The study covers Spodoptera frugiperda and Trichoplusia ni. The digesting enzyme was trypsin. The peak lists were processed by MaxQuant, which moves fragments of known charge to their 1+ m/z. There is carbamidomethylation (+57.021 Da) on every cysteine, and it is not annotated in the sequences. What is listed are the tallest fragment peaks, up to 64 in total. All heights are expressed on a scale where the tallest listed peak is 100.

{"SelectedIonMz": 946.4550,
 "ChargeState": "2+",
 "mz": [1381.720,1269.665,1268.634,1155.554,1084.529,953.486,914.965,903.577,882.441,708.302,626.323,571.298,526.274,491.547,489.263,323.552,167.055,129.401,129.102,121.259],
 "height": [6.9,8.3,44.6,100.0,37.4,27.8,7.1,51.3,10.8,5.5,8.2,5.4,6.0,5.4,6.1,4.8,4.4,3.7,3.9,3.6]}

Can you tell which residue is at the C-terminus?
Residue: lysine (K).

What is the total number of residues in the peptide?
It has 17 residues.

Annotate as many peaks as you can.
1155.55 y11; 1268.63 y12; 1084.53 y10; 953.49 y9; 882.44 y8; 626.32 y6; 1381.72 y13; 489.26 y5; 129.10 y1-H2O

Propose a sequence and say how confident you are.
FDTM(+15.99)LLAMAQQHEGGVK (confidence 99%)

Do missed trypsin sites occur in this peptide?
The peptide contains none.

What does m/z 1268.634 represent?
The ion observed at m/z 1268.634 is y12. It represents the last 12 residues (LAMAQQHEGGVK), charge 1+.

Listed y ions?
y5, y6, y8, y9, y10, y11, y12 and y13.

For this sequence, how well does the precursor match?
Calc. m/z 946.4557, error -0.7 ppm.